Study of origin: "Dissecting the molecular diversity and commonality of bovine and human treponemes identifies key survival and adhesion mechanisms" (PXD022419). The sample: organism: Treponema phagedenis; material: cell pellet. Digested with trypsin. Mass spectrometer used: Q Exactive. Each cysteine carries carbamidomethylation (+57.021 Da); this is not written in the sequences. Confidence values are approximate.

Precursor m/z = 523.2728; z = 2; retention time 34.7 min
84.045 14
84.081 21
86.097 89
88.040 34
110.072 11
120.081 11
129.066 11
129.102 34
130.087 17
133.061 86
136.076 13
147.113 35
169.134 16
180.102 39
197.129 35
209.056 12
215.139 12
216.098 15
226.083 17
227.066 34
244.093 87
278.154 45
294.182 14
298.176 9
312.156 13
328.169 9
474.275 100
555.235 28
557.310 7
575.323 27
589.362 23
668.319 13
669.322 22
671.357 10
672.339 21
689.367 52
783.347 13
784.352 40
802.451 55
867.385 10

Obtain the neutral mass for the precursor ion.
The m/z less the proton mass (1.00728), all multiplied by 2, is 1044.531 Da.

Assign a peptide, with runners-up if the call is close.
DQLNTPVMK (confidence 99%)

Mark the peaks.
84.045  immonium Q-NH3
84.081  immonium K-NH3
86.097  immonium L/I
88.040  a1
129.102  y1-H2O
130.087  y1-NH3
147.113  y1
169.134  int(PV-CO)
197.129  int(PV)
216.098  a2
226.083  b2-H2O
227.066  b2-NH3
244.093  b2
278.154  y2
298.176  int(TPV)
328.169  int(PVM)
474.275  y4
557.310  y5-H2O
575.323  y5
669.322  b6
671.357  y6-H2O
672.339  y6-NH3
689.367  y6
802.451  y7

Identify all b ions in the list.
b2 and b6.

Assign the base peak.
m/z 474.275, ion y4, the last 4 residues (PVMK), charge 1+.

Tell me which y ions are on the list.
y1, y2, y4, y5, y6 and y7.